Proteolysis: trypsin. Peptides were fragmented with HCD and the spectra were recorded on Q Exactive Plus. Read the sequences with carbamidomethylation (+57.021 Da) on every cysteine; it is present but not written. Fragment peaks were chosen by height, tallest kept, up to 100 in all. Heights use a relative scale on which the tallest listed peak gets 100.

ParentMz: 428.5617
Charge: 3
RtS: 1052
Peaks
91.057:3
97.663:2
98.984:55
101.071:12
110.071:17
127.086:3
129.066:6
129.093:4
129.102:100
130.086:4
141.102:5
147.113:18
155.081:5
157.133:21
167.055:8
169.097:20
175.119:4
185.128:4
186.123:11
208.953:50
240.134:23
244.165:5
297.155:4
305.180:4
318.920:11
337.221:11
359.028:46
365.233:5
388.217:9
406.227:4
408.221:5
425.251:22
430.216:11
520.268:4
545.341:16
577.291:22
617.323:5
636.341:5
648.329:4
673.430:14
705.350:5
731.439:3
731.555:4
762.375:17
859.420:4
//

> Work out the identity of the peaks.
129.102 y1-H2O, 130.086 y1-NH3, 147.113 y1, 169.097 b2-NH3, 186.123 b2, 240.134 internal PAA, 297.155 internal AAPG, 305.180 y3, 388.217 y4-H2O, 406.227 y4, 408.221 b5-NH3, 425.251 b5, 430.216 y10++, 520.268 y5, 577.291 y6, 636.341 b8, 648.329 y7, 705.350 y8, 762.375 y9, 859.420 y10

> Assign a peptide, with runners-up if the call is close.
{"GKPAAPGGAGNTGTK": "confident, 99%"}

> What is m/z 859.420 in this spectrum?
m/z 859.420 is assigned as y10, that is, the last 10 residues (PGGAGNTGTK), charge 1+.

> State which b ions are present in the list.
b2, b5 and b8.

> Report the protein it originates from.
Cytoskeleton-associated protein 5 (CKAP5, Q14008), residues 558 to 572.

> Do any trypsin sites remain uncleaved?
No missed sites.